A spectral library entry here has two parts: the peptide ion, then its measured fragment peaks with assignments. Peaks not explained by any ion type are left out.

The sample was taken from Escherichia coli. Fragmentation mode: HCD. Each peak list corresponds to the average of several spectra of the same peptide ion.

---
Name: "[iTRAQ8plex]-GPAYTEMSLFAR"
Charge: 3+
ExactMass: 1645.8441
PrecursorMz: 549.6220
x: [102.06, 104.05, 136.08, 158.09, 175.12, 246.16, 305.21, 362.23, 393.23, 502.33, 506.31, 530.33, 593.35, 665.40, 693.39, 724.39, 853.43, 954.48]
height: [22, 21, 100, 9, 24, 7, 23, 56, 17, 19, 11, 47, 27, 8, 14, 26, 11, 8]
assignment: ["immonium E", "immonium M", "immonium Y", "y1-NH3", "y1", "y2", "intact tag", "b1", "y3", "a3", "y4", "b3", "y5", "a4", "b4", "y6", "y7", "y8"]
Estimated confidence: 99%

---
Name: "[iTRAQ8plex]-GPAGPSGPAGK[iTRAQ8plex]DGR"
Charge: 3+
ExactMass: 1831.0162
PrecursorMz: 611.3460
x: [175.12, 232.14, 305.21, 347.17, 362.23, 587.35, 623.35, 651.86, 735.91, 828.45, 836.49]
height: [42, 100, 32, 25, 49, 20, 9, 13, 12, 8, 13]
assignment: ["y1", "y2", "intact tag", "y3", "b1", "b4", "y10++", "y11++", "y13++", "b7", "y5"]
Estimated confidence: 99%

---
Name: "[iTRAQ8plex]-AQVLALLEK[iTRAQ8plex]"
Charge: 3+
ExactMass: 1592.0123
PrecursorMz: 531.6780
x: [101.07, 102.06, 157.13, 185.13, 305.21, 376.25, 451.32, 476.31, 504.31, 562.35, 575.38, 580.36, 603.38, 693.45, 716.46, 787.50, 806.53, 877.56, 900.59]
height: [15, 16, 10, 9, 25, 35, 82, 6, 92, 18, 13, 54, 100, 24, 41, 68, 6, 6, 13]
assignment: ["immonium Q", "immonium E", "internal LA-CO", "internal LA", "intact tag", "b1", "y1", "a2", "b2", "y2-H2O", "a3", "y2", "b3", "y3", "b4", "b5", "y4", "y5", "b6"]
Estimated confidence: 99%

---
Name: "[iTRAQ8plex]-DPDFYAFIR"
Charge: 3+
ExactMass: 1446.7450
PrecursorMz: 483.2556
x: [136.08, 158.09, 175.12, 185.09, 191.12, 207.11, 213.09, 219.11, 233.17, 235.11, 261.16, 271.18, 288.20, 305.21, 382.18, 418.25, 420.24, 435.28, 506.31, 632.32, 669.38, 751.39, 779.39, 816.44]
height: [92, 7, 32, 6, 6, 6, 18, 9, 10, 10, 2, 14, 8, 2, 6, 5, 100, 20, 50, 39, 29, 3, 6, 12]
assignment: ["immonium Y", "y1-NH3", "y1", "internal PD-CO", "internal AF-CO", "internal YA-CO", "internal PD", "internal AF", "internal FI-CO", "internal YA", "internal FI", "y2-NH3", "y2", "intact tag", "internal FYA", "y3-NH3", "b1", "y3", "y4", "b3", "y5", "a4", "b4", "y6"]
Estimated confidence: 99%

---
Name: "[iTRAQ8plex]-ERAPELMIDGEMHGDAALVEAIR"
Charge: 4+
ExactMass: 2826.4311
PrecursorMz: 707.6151
x: [102.06, 104.05, 110.07, 175.12, 229.12, 305.21, 359.24, 444.25, 500.80, 566.31, 576.32, 587.36, 622.86, 662.66, 680.37, 700.44, 710.01, 771.48, 773.40, 842.52, 1014.57]
height: [9, 17, 100, 15, 4, 12, 6, 8, 9, 14, 5, 4, 5, 9, 16, 6, 4, 7, 22, 8, 24]
assignment: ["immonium E", "immonium M", "immonium H", "y1", "internal ID", "intact tag", "y3", "b5++", "b6++", "b7++", "y11++", "y5", "b8++", "b15+++", "b9++", "y6", "b17+++", "y7", "b11++", "y8", "y10"]
Estimated confidence: 99%